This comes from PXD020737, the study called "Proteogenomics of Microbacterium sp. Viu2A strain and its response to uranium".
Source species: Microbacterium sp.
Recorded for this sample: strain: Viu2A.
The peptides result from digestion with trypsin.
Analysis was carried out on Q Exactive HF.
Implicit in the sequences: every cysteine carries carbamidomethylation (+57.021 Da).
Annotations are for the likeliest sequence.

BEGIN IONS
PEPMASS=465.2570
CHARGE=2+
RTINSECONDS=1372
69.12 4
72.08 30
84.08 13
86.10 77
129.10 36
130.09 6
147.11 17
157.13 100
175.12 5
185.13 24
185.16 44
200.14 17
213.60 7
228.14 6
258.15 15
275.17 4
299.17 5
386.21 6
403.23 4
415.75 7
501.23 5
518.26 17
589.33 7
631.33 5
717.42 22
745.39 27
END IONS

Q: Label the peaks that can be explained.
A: 147.11 [y1 +K] | 275.17 [y2 +Q] | 403.23 [y3 +Q] | 518.26 [y4 +D] | 631.33 [y5 +I] | 745.39 [y6 +N] | 185.13 [b2 +AI] | 299.17 [b3 +N] | 129.10 [y1-H2O] | 130.09 [y1-NH3] | 258.15 [y2-NH3] | 386.21 [y3-NH3] | 501.23 [y4-NH3] | 157.13 [a2] | 200.14 [internal IN-CO] | 228.14 [internal IN] | 84.08 [immonium K-NH3] | 86.10 [immonium L/I]

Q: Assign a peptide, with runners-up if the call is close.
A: AINIDQQK
Est. probability: 0.99
Also possible: none close

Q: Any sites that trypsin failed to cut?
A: No site was missed.

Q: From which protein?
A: ABC transporter family substrate-binding protein (NMQ05_07820, A0ACD4BA27, Microbacterium maritypicum), residues 332 to 339 (shared; other genes: 2).